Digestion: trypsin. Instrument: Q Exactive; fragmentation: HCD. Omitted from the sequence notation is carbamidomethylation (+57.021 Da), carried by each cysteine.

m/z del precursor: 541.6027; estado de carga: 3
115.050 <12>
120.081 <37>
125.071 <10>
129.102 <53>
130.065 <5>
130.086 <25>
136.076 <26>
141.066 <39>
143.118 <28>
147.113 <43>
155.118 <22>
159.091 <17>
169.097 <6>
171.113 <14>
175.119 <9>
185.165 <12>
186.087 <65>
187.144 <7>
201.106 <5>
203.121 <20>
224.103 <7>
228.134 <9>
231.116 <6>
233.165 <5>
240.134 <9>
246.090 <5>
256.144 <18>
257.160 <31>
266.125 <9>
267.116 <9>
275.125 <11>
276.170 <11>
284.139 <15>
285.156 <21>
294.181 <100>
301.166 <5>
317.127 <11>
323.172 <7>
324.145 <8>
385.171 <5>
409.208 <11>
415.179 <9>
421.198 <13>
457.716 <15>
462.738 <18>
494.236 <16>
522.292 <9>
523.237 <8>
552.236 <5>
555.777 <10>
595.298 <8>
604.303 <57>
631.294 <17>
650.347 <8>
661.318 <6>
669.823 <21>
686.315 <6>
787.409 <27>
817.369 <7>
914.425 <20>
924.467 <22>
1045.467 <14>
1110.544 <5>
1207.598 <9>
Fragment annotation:
mz,ion
147.113,y1
294.181,y2
409.208,y3
522.292,y4
650.347,y5
787.409,y6
924.467,y7
462.738,y7^2
1110.544,y8
555.777,y8^2
1207.598,y9
604.303,y9^2
669.823,y10^2
115.050,b2
186.087,b3
285.156,b4
129.102,y1-H2O
130.086,y1-NH3
276.170,y2-H2O
595.298,y9-H2O^2
257.160,a4
143.118,internal-AV-CO
171.113,internal-AV
203.121,internal-VM-CO
228.134,internal-GAV
231.116,internal-VM
256.144,internal-PW-CO
266.125,internal-HQ
275.125,internal-HH
284.139,internal-PW
324.145,internal-WH
415.179,internal-MPW
421.198,internal-PWH
494.236,internal-HQLD
552.236,internal-MPWH
686.315,internal-PWHHQ
120.081,imm(F)
159.091,imm(W)
Leading candidate: GGAVMPWHHQLDFK [0.99]
Monoisotopic mass: 1621.7824 Da; Explained intensity: 74%; Order not fixed by the main ion series: none